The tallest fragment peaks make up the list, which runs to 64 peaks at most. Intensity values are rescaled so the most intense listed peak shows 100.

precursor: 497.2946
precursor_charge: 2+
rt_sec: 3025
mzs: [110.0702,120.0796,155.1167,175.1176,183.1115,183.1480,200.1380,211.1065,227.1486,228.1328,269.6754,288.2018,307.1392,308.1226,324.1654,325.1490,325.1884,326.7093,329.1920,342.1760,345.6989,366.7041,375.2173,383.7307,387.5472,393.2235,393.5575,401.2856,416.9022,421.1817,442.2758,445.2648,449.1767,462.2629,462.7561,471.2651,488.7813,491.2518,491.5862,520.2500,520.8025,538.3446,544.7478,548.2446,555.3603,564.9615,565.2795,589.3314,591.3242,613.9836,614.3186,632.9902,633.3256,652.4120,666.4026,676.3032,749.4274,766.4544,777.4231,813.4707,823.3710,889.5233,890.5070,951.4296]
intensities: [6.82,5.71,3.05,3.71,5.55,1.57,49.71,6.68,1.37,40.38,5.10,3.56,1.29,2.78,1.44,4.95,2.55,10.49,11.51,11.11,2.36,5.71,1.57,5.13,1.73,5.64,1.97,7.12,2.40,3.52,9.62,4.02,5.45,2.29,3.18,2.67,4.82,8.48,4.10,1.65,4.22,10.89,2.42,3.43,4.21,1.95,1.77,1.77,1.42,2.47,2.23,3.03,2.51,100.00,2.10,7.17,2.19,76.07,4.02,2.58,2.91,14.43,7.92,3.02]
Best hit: NLNPILGPR - 99%
Molecular formula: C44H76N14O12 | Mass error: -2.1 ppm | Intensity explained: 66% | Neutral mass: 992.575 Da
Peak labels: y_1 175.1176; a_2 200.1380; b_2-NH3 211.1065; b_2 228.1328; b_3-H2O 324.1654; b_3-NH3 325.1490; internal-LNP 325.1884; y_6^2+ 326.7093; y_3 329.1920; b_3 342.1760; y_7-NH3^2+ 375.2173; y_7^2+ 383.7307; y_4 442.2758; parent-NH3^2+ 488.7813; y_5 555.3603; y_6 652.4120; y_7-NH3 749.4274; y_7 766.4544

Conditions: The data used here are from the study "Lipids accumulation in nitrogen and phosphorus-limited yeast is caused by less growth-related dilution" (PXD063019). The study's record names Yarrowia lipolytica and Rhodotorula toruloides. Experimental condition: strain: IFO0880; material: cells; method: label-free data-dependent acquisition, Orbitrap Fusion Lumos. Cleavage enzyme: trypsin. Fragmentation mode: HCD.